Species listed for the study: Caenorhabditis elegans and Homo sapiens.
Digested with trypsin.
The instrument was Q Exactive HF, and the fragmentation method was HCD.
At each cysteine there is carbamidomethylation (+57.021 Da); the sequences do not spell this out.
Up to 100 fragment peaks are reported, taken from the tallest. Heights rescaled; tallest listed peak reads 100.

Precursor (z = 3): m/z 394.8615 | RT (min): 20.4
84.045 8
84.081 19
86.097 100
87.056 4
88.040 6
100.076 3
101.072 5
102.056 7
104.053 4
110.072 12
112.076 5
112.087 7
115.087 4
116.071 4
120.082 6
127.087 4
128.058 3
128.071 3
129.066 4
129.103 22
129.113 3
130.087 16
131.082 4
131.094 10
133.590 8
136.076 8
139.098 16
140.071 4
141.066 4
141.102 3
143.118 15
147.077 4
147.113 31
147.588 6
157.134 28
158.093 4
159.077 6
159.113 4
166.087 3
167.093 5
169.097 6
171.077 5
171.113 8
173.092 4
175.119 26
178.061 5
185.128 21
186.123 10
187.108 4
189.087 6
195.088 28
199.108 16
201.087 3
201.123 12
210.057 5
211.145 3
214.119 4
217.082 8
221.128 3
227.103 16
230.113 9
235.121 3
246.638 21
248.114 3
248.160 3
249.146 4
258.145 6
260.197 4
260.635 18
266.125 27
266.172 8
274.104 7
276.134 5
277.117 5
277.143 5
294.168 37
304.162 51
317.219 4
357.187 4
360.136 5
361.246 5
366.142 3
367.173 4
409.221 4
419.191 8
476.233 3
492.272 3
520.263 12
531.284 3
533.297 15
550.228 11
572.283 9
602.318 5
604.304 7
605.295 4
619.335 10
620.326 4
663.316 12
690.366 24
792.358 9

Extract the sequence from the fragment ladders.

Given a precursor m/z of 394.8615 and a charge of 3+, the neutral mass equals 1181.563 Da.

Reading the y ions from the C-terminus, with water plus a proton (19.018) as the start:
y1 175.119: +156.101 = R
y2 304.162: +129.043 = E
y3 419.191: +115.029 = D
y4 550.228: +131.037 = M
y5 663.316: +113.088 = L/I
y6 792.358: +129.042 = E
From the final y ion to the whole peptide (MH+): 390.21 = a stretch that the mass alone does not identify

We read the b series from the N-terminus, starting from a proton (1.007):
b2 294.168: +293.161 = perhaps H + R (order unknown)
b4 520.263: +226.095 = perhaps E + P (order unknown)

b 294.168 plus y 792.358 differs from the neutral mass plus two protons by 97.05 = P

Sequence with mass gaps: <293.161>PELMDER. Leu and Ile weigh the same, so both are written L.

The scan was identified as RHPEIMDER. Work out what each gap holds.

293.161 = RH (calculated 293.160)
The peptide's calculated mass is 1181.561 Da.

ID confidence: 99%
Marked peaks: imm(E-H2O) at 84.045, imm(L/I) at 86.097, imm(D) at 88.040, imm(E) at 102.056, imm(M) at 104.053, imm(H) at 110.072, imm(R-NH3) at 112.087, a1 at 129.113, b2²⁺ at 147.588, y1-NH3 at 158.093, y1 at 175.119, b3-H2O²⁺ at 187.108, b4²⁺ at 260.635, a2 at 266.172, b2-NH3 at 277.143, b2 at 294.168, y2 at 304.162, y3 at 419.191, a4 at 492.272, b4 at 520.263, y4 at 550.228, y5 at 663.316, y6 at 792.358